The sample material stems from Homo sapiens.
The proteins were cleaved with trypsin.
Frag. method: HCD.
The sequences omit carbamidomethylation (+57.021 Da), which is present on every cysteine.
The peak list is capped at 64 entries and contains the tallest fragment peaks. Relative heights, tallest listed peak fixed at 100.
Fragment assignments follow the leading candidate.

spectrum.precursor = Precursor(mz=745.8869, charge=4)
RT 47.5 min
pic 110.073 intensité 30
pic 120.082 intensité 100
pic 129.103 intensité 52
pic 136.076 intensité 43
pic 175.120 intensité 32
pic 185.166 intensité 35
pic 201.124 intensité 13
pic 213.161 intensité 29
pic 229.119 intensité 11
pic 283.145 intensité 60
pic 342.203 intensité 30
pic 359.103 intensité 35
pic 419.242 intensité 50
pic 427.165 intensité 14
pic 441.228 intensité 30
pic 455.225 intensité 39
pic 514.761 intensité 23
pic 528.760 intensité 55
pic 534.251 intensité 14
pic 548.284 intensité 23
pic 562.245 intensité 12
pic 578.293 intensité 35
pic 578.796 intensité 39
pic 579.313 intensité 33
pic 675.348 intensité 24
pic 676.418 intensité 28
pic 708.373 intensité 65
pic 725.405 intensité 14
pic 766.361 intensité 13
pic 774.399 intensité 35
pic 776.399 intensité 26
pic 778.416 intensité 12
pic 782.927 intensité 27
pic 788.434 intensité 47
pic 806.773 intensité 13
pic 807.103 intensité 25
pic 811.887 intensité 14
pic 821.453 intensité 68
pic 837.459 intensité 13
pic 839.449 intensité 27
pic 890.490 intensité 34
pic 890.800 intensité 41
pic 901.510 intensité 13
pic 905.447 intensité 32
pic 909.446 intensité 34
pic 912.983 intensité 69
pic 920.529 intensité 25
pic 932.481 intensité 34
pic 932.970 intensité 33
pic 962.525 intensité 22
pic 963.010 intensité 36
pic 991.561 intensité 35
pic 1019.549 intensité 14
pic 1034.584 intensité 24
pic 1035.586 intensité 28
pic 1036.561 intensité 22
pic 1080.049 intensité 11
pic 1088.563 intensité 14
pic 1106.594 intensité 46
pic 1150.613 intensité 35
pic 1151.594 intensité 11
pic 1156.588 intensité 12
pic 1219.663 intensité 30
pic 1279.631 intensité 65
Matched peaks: 175.120 [y1 +R] | 708.373 [y5] | 821.453 [y6 +L] | 920.529 [y7 +V] | 991.561 [y8 +A] | 1106.594 [y9 +D] | 1219.663 [y10 +L] | 839.449 [y14^2+] | 912.983 [y15^2+ +F] | 962.525 [y16^2+ +V] | 806.773 [y20^3+] | 562.245 [b4] | 909.446 [b7 +PLH] | 455.225 [b7^2+] | 528.760 [b8^2+ +F] | 578.293 [b9^2+ +V] | 766.361 [b12^2+ +FND] | 1080.049 [b18^2+] | 283.145 [a2] | 534.251 [a4] | 185.166 [int(VL-CO)] | 201.124 [int(LD-CO)] | 213.161 [int(VL)] | 229.119 [int(LD)] | 342.203 [int(VLE)] | 110.073 [immonium H] | 120.082 [immonium F] | 136.076 [immonium Y] | 578.796 [b9^2+ isotope] | 807.103 [y20^3+ isotope]
Best match: FYNHPLHFVFNDTKLDAVLEEFKR with an M+1 precursor 90%
Molecular formula: C141H203N35O37; Monoisotopic mass: 2978.5079 Da; Share of listed intensity explained: 53%; Protein: Metal transporter CNNM3 (CNNM3, Q8NE01); Neutral mass: 2979.518 Da (M+1 peak); Order not fixed by the main ion series: F1-H4, P5-H7, N11-D12, T13-K14, E20-K23